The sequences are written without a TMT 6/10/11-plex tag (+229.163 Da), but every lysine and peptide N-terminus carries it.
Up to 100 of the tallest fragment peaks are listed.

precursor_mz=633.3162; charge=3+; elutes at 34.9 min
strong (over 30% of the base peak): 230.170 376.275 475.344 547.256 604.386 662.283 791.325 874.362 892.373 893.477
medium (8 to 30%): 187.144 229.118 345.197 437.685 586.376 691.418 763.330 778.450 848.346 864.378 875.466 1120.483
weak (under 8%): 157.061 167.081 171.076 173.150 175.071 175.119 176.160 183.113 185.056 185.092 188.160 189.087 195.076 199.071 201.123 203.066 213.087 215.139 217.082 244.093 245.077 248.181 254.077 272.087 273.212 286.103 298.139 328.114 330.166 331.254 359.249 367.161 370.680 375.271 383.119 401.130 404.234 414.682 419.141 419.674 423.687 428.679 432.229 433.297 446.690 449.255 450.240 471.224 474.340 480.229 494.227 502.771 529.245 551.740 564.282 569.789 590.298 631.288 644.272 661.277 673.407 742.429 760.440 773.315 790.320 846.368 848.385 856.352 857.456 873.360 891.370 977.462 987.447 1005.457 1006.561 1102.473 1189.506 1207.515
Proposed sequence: DSDDETIDSSEVK - firm
Elemental formula: C72[13C]8H130N16[15N]2O34; Precursor error: +3.3 ppm; Intensity explained: 85%; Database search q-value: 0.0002; Protein: Snustorr, isoform A (snu, Q9VAU1); Position in protein: 539-551; Order not fixed by the main ion series: none
Marked peaks:
376.275,y1
475.344,y2
604.386,y3
691.418,y4
778.450,y5
893.477,y6
1006.561,y7
345.197,b1
432.229,b2
547.256,b3
662.283,b4
791.325,b5
892.373,b6
1005.457,b7
1120.483,b8
1207.515,b9
359.249,y1-NH3
586.376,y3-H2O
673.407,y4-H2O
760.440,y5-H2O
875.466,y6-H2O
529.245,b3-H2O
644.272,b4-H2O
773.315,b5-H2O
874.362,b6-H2O
987.447,b7-H2O
1102.473,b8-H2O
1189.506,b9-H2O
404.234,a2
763.330,a5
864.378,a6
977.462,a7
157.061,internal SS-H2O
175.071,internal SS
185.056,internal SD-H2O
187.144,internal TI-CO
189.087,internal SE-CO
199.071,internal SE-H2O
201.123,internal ID-CO
203.066,internal SD
215.139,internal TI
217.082,internal SE
229.118,internal ID
245.077,internal DE
330.166,internal TID
419.141,internal DSSE
230.170,cleaved tag

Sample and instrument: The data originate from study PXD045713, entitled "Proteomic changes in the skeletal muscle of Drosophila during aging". Derived from Drosophila melanogaster. Sample conditions: run type: fraction series; strain: w1118; material: thorax (skeletal muscle), male; mixed conditions: age 1 week and 8 weeks; fraction: 11. Peptides were generated by digestion with trypsin. Fragmentation was carried out by HCD, with Orbitrap Fusion as the instrument.